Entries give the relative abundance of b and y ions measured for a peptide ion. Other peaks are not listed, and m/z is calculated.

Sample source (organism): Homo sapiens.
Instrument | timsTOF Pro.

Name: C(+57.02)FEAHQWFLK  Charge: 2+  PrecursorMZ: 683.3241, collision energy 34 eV
1. 260.197:76 y2
2. 308.106:100 b2
3. 407.265:47 y3
4. 437.149:61 b3
5. 508.186:54 b4
6. 593.345:47 y4
7. 645.245:62 b5
8. 721.403:63 y5
9. 773.304:88 b6
10. 858.462:21 y6
11. 929.499:29 y7
12. 959.383:30 b7
13. 1058.542:24 y8
14. 1106.451:23 b8
15. 1205.610:21 y9
16. 1219.535:27 b9

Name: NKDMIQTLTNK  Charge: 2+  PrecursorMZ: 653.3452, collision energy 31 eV
1. 243.145:53 b2
2. 358.172:31 b3
3. 489.213:19 b4
4. 576.335:36 y5
5. 602.297:68 b5
6. 704.394:42 y6
7. 730.355:39 b6
8. 817.478:8 y7
9. 944.487:36 b8
10. 948.518:25 y8
11. 1063.545:100 y9

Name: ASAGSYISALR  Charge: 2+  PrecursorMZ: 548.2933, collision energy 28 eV
1. 359.240:45 y3
2. 374.167:42 b5
3. 446.272:76 y4
4. 537.230:45 b6
5. 559.356:100 y5
6. 650.314:48 b7
7. 722.420:47 y6
8. 809.452:27 y7
9. 866.473:68 y8
10. 937.510:62 y9
11. 1024.542:20 y10

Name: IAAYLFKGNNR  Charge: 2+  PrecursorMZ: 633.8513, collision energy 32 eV
1. 403.205:50 y3
2. 460.226:47 y4
3. 588.321:24 y5
4. 735.390:100 y6
5. 848.474:53 y7
6. 1011.537:42 y8
7. 1082.574:9 y9

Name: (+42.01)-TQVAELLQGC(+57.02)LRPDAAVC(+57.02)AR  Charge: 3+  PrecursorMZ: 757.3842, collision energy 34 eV
1. 571.272:99 b5
2. 576.292:100 y5
3. 673.327:46 y12²⁺
4. 762.356:46 y7
5. 859.409:46 y8
6. 1015.510:20 y9
7. 1345.646:43 y12